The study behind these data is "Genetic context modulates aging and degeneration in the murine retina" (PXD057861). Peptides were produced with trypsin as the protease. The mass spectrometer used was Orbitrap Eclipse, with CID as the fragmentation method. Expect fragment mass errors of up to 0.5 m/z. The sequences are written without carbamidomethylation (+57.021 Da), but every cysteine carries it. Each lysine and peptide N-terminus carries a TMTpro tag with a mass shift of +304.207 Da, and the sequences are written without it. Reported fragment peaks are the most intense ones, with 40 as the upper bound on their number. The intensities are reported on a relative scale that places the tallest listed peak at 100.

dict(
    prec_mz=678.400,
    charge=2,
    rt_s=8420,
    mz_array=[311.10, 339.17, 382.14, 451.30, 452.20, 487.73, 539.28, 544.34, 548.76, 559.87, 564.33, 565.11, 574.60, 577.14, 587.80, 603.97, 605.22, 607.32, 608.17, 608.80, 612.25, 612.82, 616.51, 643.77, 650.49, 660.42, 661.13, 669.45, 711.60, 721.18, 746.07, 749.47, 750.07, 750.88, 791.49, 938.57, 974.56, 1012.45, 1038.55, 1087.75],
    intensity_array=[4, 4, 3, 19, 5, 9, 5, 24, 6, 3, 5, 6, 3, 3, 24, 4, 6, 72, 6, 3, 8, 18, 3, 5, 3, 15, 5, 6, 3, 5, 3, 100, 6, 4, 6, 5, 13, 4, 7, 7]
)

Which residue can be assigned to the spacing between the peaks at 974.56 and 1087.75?
Taking the difference yields 113.19, in agreement with leucine or isoleucine (L/I), residue mass 113.08.

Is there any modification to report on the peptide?
No, nothing to report.

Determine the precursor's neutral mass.
1354.785 Da, from (m/z − 1.00728) × 2.

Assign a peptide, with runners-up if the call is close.
LFAIPQISY, very high

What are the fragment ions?
382.14: y3, 607.32: y5, 608.17: y5 iso1, 669.45: precursor-H2O²⁺, 749.47: b4, 791.49: y7, 938.57: y8, 974.56: b6, 1087.75: b7